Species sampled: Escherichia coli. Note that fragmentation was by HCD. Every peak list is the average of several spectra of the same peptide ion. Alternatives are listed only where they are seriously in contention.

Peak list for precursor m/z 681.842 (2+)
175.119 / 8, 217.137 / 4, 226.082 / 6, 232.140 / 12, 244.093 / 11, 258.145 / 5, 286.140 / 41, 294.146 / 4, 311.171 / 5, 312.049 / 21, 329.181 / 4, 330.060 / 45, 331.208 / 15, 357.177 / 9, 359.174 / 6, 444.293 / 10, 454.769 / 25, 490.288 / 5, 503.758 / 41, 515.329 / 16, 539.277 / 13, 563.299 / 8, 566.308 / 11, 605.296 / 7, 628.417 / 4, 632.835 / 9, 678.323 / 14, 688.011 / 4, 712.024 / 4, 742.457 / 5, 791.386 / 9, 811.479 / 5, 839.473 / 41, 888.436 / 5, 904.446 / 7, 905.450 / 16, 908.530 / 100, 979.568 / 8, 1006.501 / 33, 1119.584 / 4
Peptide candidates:
* ADVAPS(+79.97)NLAIVGR (prob. 99%)
Modifications: phosphorylation on S6
Formula: C55H96N17O21P
Monoisotopic mass: 1361.6704 Da
Cleavages seen: 9 of 12
Residues whose order the peaks leave open: A1-V3, P5-S6
Peak labels: y(9)-H3PO4 908.530, b(3) 286.140, y(9)^2 503.758, y(9) 1006.501, y(9)-H3PO4^2 454.769, y(5) 515.329, y(3) 331.208, y(10)^2 539.277, y(2) 232.140, y(4) 444.293, b(4) 357.177, y(10)-H3PO4 979.568, y(1) 175.119, y(7) 742.457, a(3) 258.145, y(10)-H3PO4^2 490.288, y(8)-H3PO4 811.479, a(4) 329.181, y(6) 628.417